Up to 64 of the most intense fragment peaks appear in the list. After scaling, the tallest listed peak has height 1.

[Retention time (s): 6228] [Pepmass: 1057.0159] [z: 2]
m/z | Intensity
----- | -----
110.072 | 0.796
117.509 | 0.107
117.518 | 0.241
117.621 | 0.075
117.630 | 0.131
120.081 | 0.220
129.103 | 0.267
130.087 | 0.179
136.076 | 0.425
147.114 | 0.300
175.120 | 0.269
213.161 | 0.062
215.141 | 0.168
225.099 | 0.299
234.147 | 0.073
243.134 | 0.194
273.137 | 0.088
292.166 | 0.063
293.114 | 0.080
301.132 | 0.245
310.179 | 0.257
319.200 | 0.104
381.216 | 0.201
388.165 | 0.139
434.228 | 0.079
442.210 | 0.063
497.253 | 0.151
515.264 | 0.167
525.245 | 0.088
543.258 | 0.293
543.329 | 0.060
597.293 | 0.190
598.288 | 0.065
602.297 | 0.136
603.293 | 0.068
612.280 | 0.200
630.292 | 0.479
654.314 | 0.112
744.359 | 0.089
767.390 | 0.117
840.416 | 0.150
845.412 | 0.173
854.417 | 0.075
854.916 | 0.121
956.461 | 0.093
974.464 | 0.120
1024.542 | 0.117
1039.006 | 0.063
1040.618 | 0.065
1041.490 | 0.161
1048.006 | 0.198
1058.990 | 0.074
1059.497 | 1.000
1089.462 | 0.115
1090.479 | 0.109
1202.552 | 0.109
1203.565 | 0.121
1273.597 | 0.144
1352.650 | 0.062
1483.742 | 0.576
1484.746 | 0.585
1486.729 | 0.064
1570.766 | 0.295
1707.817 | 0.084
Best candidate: EIYHSPIAIDETFSEAYK, 0.99
Elemental formula: C97H141N21O32 | Monoisotopic mass: 2112.0052 Da | Share of listed intensity explained: 70% | Protein: Large ribosomal subunit protein mL38 (CAALFM_C203560CA, Q5AHD3) | Position in protein: 62-79 | Taxon: Candida albicans | Observed mass: 2112.017 Da | Order not shown by the fragments: E1-I2, P6-I7, S14-E15
Marked peaks:
| m/z | ion |
|---|---|
| 110.07 | imm(H) |
| 1484.75 | y13 iso1 |
| 1483.74 | y13 |
| 630.29 | b5 |
| 136.08 | imm(Y) |
| 147.11 | y1 |
| 225.10 | internal-HS |
| 1570.77 | y14 |
| 543.26 | b4 |
| 129.10 | y1-H2O |
| 310.18 | y2 |
| 301.13 | internal-YH |
| 120.08 | imm(F) |
| 381.22 | y3 |
| 612.28 | b5-H2O |
| 1048.01 | prec-H2O++ |
| 243.13 | b2 |
| 597.29 | y5 |
| 130.09 | y1-NH3 |
| 845.41 | y7 |
| 215.14 | a2 |
| 515.26 | a4 |
| 840.42 | b7 |
| 1273.60 | y11 |
| 388.17 | internal-YHS |
| 602.30 | a5 |
| 854.92 | y15++ iso1 |
| 1203.57 | y10 iso1 |
| 974.46 | y8 |
| 1024.54 | b9 |
| 1089.46 | y9 |
| 1202.55 | y10 |
| 744.36 | y6 |
| 273.14 | internal-YH-CO |
| 525.25 | b4-H2O |
| 1707.82 | y15 |
| 854.42 | y15++ |
| 292.17 | y2-H2O |

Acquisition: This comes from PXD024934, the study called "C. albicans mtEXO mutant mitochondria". Organism: Candida albicans. Conditions of this sample: material: isolated mitochondria; extract: FASP trypsin digest. Proteolytic enzyme: trypsin. The mass spectrometer used was LTQ Orbitrap Elite, with HCD as the fragmentation method.